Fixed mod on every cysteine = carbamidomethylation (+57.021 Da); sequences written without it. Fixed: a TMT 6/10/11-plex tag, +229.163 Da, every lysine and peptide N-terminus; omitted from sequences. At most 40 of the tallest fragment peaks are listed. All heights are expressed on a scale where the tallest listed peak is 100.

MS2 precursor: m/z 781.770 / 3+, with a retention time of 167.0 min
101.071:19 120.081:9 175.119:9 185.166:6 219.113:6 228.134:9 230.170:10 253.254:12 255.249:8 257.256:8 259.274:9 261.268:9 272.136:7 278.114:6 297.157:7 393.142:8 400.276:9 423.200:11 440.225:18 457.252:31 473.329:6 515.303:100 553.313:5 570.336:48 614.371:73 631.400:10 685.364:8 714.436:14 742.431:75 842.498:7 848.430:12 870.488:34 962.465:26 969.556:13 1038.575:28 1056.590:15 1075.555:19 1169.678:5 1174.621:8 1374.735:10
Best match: GIDVQQVSLVINYDLPANR (secure)
Mods: only the fixed ones | Theoretical neutral mass: 2342.2797 Da | Bonds covered: 15 of 18 | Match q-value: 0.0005 | Species: Mytilus galloprovincialis | Stretches of unproven order: G1-I2, P16-N18
Marked peaks: imm Q 101.071, y1 175.119, int VQ 228.134, intact tag 230.170, y2-NH3 272.136, int NY 278.114, int NYD 393.142, b2 400.276, y4-NH3 440.225, y4 457.252, b3 515.303, y5-NH3 553.313, y5 570.336, b4 614.371, y6 685.364, a5 714.436, b5 742.431, a6 842.498, y7 848.430, b6 870.488, y8 962.465, b7 969.556, b8-H2O 1038.575, b8 1056.590, y9 1075.555, b9 1169.678, y10 1174.621, y12 1374.735

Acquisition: Organism(s): Mytilus galloprovincialis. Mediterranean mussels were challenged with waterborne Vibrio splendidus for 24 hours and hemolymph proteomes were compared with unchallenged controls. Hemocytes and serum were analysed separately, each as a TMT 10-plex of 5 control and 5 infected pools, fractionated into 8 high-pH fractions. Conditions of this sample: run type: fraction series; material: hemocytes; tmt mix: 5 control and 5 Vibrio splendidus infected pools; fraction: high pH fraction 6. Protease for the digest: trypsin. Analysis was carried out on LTQ Orbitrap Elite.